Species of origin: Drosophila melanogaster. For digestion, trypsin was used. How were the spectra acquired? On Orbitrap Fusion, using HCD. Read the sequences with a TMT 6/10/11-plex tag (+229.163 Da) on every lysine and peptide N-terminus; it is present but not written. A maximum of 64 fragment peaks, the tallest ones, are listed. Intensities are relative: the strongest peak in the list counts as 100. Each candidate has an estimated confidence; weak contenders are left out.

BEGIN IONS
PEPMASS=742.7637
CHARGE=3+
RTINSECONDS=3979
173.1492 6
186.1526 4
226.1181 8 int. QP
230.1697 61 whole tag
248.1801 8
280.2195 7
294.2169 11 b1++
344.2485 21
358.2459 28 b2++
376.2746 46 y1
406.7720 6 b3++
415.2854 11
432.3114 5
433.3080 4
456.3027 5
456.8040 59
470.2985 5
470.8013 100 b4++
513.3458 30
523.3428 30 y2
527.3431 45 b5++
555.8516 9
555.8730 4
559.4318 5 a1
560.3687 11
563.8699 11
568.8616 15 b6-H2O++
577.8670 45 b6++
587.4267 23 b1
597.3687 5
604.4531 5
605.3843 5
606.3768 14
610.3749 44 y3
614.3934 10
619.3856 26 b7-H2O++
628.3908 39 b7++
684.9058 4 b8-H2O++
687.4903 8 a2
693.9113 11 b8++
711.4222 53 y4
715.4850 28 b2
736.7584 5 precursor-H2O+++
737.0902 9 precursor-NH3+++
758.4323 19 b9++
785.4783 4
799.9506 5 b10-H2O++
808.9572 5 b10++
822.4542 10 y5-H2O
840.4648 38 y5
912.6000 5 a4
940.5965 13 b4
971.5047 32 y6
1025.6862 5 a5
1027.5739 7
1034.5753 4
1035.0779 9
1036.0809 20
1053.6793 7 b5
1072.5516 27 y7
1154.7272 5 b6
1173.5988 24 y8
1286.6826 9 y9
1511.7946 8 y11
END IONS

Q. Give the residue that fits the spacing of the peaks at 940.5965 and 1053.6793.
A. With a residue mass of 113.0841, leucine or isoleucine (L/I) matches the gap of 113.0828.

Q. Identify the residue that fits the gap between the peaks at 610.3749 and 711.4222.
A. The match is threonine (T): gap 101.0473, residue mass 101.0477.

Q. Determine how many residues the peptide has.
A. It contains 13 residues.

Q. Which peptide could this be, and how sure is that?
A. KQPQLTTMETSFK (99%)

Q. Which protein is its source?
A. Zormin, isoform J (zormin, M9PBJ1), residues 2831 to 2843; it is shared, with other genes numbering 1.

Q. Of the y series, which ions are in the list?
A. y1, y2, y3, y4, y5, y6, y7, y8, y9 and y11.

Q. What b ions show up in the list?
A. b1, b2, b3, b4, b5, b6, b7, b8, b9 and b10.

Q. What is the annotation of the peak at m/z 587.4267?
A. The m/z 587.4267 peak is b1, meaning the first residue (K), charge 1+.